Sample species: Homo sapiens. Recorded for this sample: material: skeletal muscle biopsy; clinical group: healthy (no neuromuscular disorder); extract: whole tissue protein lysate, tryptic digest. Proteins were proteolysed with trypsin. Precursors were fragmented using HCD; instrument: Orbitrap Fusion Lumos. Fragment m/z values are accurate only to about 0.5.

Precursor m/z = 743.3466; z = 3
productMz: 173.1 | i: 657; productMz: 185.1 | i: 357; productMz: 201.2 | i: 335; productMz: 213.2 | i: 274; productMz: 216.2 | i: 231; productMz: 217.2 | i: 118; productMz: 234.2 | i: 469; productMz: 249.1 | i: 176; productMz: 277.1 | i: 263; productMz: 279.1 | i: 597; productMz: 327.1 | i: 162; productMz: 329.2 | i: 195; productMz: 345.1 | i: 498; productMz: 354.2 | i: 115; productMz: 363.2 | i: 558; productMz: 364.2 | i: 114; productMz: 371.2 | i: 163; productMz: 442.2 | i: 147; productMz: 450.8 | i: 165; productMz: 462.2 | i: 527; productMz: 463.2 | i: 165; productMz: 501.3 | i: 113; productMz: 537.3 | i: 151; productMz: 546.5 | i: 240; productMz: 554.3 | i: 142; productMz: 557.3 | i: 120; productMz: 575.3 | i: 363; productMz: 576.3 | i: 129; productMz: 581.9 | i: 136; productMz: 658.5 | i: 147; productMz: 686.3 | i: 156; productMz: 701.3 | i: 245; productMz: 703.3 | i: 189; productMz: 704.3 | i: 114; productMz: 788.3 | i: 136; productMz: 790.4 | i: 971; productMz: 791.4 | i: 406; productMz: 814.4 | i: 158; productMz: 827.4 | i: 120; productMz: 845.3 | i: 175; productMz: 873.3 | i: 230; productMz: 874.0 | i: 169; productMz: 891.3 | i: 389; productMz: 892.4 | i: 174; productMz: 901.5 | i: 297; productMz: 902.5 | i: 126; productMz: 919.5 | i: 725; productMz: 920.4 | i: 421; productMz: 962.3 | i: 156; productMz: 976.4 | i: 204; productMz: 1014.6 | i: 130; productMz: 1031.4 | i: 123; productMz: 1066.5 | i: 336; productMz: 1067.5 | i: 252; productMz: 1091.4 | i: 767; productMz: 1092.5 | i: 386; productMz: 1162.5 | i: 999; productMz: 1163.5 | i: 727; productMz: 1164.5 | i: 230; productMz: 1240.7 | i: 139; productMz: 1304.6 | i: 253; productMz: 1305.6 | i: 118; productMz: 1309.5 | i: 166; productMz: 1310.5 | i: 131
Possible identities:
  SLSEHFSGMDAFESQIVESK, almost certain
Mods: none | Elemental formula: C96H146N24O35S | Monoisotopic mass: 2227.0103 Da | Mass error: +3.4 ppm | Intensity explained: 72% | Bond coverage: 15 of 19 | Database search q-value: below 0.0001 | Protein: Xin actin-binding repeat-containing protein 2 (XIRP2, A4UGR9) | Position in protein: 3239-3258 | Taxon: Homo sapiens | Precursor neutral mass: 2227.018 Da | Order not shown by the fragments: S1-L2, S3-H5, S19-K20
Labelled peaks:
- a2, 173.1
- b2, 201.2
- y2-H2O, 216.2
- y2, 234.2
- y3-H2O, 345.1
- y3, 363.2
- y3 isotope, 364.2
- y4, 462.2
- y4 isotope, 463.2
- b10-H2O 2+, 537.3
- b10 2+, 546.5
- b5, 554.3
- y5-H2O, 557.3
- y5, 575.3
- y5 isotope, 576.3
- b11 2+, 581.9
- y6-NH3, 686.3
- b6, 701.3
- y6, 703.3
- y6 isotope, 704.3
- b7, 788.3
- y7, 790.4
- y7 isotope, 791.4
- b15 2+ or b8-H2O, 827.4
- b8, 845.3
- y8-H2O, 901.5
- y8-H2O isotope, 902.5
- y8, 919.5
- y8 isotope, 920.4
- b9, 976.4
- y18 2+, 1014.6
- y9, 1066.5
- y9 isotope, 1067.5
- b10, 1091.4
- b10 isotope, 1092.5
- b11, 1162.5
- b11 isotope, 1163.5
- b12, 1309.5
- b12 isotope, 1310.5